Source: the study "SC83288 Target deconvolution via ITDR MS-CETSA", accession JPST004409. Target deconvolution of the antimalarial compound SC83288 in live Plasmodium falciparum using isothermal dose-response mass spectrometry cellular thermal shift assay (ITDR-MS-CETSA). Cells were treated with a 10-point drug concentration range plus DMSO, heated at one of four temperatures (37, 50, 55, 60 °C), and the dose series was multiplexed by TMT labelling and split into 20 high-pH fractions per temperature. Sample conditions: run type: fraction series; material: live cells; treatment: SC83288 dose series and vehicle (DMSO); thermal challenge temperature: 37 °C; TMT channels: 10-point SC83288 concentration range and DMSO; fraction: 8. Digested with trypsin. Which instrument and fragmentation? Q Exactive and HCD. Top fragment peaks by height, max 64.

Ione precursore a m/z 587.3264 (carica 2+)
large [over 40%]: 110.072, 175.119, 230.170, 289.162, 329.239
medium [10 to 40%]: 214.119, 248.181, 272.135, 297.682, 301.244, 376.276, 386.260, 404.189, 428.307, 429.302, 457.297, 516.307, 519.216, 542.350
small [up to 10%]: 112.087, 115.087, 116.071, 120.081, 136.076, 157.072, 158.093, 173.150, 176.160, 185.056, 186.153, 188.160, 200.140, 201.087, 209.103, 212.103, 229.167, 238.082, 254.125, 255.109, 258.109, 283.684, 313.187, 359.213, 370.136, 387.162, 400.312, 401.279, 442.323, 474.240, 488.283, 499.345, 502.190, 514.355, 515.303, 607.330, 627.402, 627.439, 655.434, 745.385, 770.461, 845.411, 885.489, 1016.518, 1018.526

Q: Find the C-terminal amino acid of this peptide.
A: Arginine, written R.

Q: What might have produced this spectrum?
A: [+229.1629]-VVNIN[+0.9840]DNR
Conf.: 0.99
Other possibilities: none found

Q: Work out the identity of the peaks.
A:
immonium R-NH3: 112.087
y1-NH3: 158.093
y1: 175.119
int. VN: 214.119
cleaved tag: 230.170
y2-NH3: 272.135
y2: 289.162
a1: 301.244
b1: 329.239
y3-NH3: 387.162
a2: 400.312
y3: 404.189
b2: 428.307
y4-NH3: 502.190
a3: 514.355
y4: 519.216
b3: 542.350
a4: 627.439
b4: 655.434
b5: 770.461
y7: 845.411
b6: 885.489

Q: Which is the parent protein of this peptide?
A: S-adenosylmethionine decarboxylase-ornithine decarboxylase (Q9U8D4), residues 1291 to 1298; it is shared, with other genes numbering 2.

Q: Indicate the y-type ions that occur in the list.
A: y1, y2, y3, y4 and y7.